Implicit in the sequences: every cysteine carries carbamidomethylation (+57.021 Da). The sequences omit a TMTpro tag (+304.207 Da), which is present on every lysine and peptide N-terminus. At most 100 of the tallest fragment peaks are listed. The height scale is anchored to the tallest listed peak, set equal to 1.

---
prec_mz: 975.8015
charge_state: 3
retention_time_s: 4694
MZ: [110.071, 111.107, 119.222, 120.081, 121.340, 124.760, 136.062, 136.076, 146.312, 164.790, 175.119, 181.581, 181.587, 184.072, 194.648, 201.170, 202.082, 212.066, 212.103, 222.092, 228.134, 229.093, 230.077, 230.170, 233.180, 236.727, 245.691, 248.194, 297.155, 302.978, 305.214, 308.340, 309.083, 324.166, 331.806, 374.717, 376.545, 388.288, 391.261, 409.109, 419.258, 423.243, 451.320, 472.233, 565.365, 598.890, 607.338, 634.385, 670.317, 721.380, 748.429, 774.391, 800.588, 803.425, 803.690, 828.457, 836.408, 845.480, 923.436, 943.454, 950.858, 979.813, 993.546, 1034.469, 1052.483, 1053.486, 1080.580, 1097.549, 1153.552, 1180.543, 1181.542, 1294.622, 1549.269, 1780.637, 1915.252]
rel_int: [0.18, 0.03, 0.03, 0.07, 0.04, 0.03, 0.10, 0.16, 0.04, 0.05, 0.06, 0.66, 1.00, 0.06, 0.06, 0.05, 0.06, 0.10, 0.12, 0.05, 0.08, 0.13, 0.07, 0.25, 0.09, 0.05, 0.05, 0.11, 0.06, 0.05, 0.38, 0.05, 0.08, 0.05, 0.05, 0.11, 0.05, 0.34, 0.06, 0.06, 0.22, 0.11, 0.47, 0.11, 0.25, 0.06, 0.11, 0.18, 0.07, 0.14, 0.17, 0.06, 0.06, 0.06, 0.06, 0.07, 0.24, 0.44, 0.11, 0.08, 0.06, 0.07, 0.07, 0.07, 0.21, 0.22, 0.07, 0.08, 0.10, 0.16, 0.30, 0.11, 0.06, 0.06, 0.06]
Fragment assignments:
451.32 → y1
565.37 → y2
943.45 → y5
472.23 → y5^2+
419.26 → b1
607.34 → b3
721.38 → b4
836.41 → b5
923.44 → b6
1052.48 → b7
1180.54 → b8
634.39 → y3-98
748.43 → y4-98
374.72 → y4-98^2+
845.48 → y5-98
423.24 → y5-98^2+
1034.47 → b7-18
391.26 → a1
120.08 → F immonium
305.21 → tag ion
1053.49 → b7 isotope
First choice: NTSNDSEQINNNLSFPNS(+79.97)NK, probability 0.99
Chemical formula: C106[13C]14H192N31[15N]4O47P | Bonds covered: 10 of 19 | Source protein: Uncharacterized protein (PF3D7_0822900, Q8IB63) | Protein positions: 1015-1034 | Order not shown by the fragments: T2-S3, I9-F15, P16-S18

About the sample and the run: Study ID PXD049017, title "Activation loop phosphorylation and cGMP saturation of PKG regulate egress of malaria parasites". This sample is of Plasmodium falciparum 3D7 origin. Sample conditions: strain: 3D7; material: schizonts; treatment: compound 2 for 2 h then washout for 15 min; extract: phosphopeptides (SMOAC TiO2 and Fe-NTA), high pH reversed-phase fraction; tmt mix: PKG-GFP control, pkg T695A and pkg T695E lines (rapamycin treated), 3 biological x 2 technical replicates; fraction: 4. For digestion, trypsin was used. Instrument: Orbitrap Eclipse; fragmentation: HCD.